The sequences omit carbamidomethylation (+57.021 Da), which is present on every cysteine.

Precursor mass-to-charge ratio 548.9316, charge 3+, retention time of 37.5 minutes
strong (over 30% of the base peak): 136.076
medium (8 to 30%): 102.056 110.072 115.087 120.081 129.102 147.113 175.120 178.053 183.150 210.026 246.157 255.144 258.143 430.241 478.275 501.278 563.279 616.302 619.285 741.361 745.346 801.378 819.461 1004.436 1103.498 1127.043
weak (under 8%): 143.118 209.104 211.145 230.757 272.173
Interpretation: YGIAHVCVEDASAPR (almost certain, 99%)
Modifications: only the fixed ones; Monoisotopic mass: 1643.7726 Da; Mass error: +0.2 ppm; Intensity explained: 61%; Cleavages seen: 10 of 14; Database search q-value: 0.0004; Residues the ladder does not order: G2-H5, S12-A13
Assignments: 102.056 = E immonium; 110.072 = H immonium; 136.076 = Y immonium; 175.120 = y1; 209.104 = int. AH; 255.144 = y2-NH3; 272.173 = y2; 430.241 = y4; 501.278 = y5; 616.302 = y6; 741.361 = y14 2+; 745.346 = y7; 801.378 = b7; 1004.436 = y9; 1103.498 = y10

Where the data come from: Digestion of the proteins employed trypsin. Precursors were fragmented using HCD; instrument: Q Exactive.